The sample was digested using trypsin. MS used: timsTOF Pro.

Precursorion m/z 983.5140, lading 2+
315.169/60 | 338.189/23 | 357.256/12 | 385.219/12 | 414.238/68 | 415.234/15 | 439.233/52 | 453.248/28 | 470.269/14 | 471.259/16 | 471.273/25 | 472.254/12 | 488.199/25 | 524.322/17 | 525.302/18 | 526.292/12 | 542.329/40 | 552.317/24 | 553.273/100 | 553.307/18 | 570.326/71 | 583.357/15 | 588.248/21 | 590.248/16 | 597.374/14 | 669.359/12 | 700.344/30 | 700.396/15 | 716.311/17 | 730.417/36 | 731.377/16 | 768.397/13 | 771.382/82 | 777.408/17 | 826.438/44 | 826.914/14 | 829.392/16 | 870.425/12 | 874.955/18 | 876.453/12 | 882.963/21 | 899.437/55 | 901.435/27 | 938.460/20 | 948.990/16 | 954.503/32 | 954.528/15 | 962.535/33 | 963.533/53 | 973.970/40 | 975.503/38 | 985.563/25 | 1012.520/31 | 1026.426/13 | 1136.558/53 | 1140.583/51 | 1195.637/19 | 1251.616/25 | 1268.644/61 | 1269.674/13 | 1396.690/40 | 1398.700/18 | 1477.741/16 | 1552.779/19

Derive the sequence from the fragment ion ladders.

The precursor, m/z 983.5140 with charge state 2+, has neutral mass 1965.013 Da.

y series | from C-terminus | start H2O + H+ (19.018):
y2 338.189: +319.171 = possibly R + Y
y3 439.233: +101.044 = T
y4 553.273: +114.040 = N
y5 700.344: +147.071 = F
y6 771.382: +71.038 = A
y7 899.437: +128.055 = Q
y8 1012.520: +113.083 = L/I
y9 1140.583: +128.063 = Q
y10 1268.644: +128.061 = Q
y11 1396.690: +128.046 = Q
y? 1552.779: +156.089 = possibly R, or G + V
Delta (MH+ - last y): 413.24 = an unread stretch

b series, read from the N-terminus, beginning at a proton (1.007):
b? 315.169: +314.162 = possibly K + W
b? 414.238: +99.069 = V
b? 471.259: +57.021 = G
b? 570.326: +99.067 = V
b? 826.438: +256.112 = a gap consistent with Q + Q
b? 954.503: +128.065 = Q
b? 1195.637: +241.134 = possibly L/I + Q

The steps fix [314.162]VGVQQQLQAFNT[319.171], where a mass stands for residues that they leave open. Any L could be I.

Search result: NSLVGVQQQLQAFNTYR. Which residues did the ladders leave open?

The gap of 314.162 is NSL, calculated 314.159.
The gap of 319.171 is YR, calculated 319.164.
Total: 1965.007 Da calculated, 1965.013 Da from the precursor.

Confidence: secure
Fragment assignments: 338.189 [y2 +YR], 439.233 [y3 +T], 553.273 [y4 +N], 700.344 [y5 +F], 771.382 [y6 +A], 899.437 [y7 +Q], 1012.520 [y8 +L], 1140.583 [y9 +Q], 1268.644 [y10 +Q], 1396.690 [y11 +Q], 1552.779 [y13 +GV], 882.963 [y15^2+ +LV], 315.169 [b3 +NSL], 414.238 [b4 +V], 471.259 [b5 +G], 570.326 [b6 +V], 826.438 [b8 +QQ], 954.503 [b9 +Q], 1195.637 [b11 +LQ], 1251.616 [y10-17], 1477.741 [y12-18], 768.397 [y13-17^2+], 453.248 [b5-18], 552.317 [b6-18], 553.307 [b6-17], 542.329 [a6]